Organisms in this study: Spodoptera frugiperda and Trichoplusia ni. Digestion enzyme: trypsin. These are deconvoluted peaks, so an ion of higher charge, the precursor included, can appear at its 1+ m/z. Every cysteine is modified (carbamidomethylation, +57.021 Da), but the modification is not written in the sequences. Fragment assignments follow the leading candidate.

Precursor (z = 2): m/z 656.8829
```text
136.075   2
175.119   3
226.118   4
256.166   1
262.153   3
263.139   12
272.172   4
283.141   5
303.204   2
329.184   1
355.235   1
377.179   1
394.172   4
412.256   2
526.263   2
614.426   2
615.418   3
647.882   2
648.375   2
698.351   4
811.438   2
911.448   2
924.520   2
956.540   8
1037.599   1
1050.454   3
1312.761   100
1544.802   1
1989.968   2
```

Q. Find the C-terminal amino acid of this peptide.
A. That is arginine (R).

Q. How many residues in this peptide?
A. Residue count: 11.

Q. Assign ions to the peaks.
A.
1312.761: precursor
956.540: y8
698.351: b6
615.418: y5
175.119: y1
648.375: precursor-NH3++
924.520: b8
811.438: b7
647.882: precursor-H2O++
1037.599: b9

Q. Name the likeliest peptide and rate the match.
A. LSRPEDLILTR [almost certain]

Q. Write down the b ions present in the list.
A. b6, b7, b8 and b9.

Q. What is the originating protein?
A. DNA-directed RNA polymerase subunit (LOC113504792, A0A7E5WRV5, Trichoplusia ni), residues 246 to 256; the same sequence is also encoded elsewhere (other genes: 1).

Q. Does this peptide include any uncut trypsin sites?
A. Count: 0.

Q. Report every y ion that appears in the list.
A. y1, y5 and y8.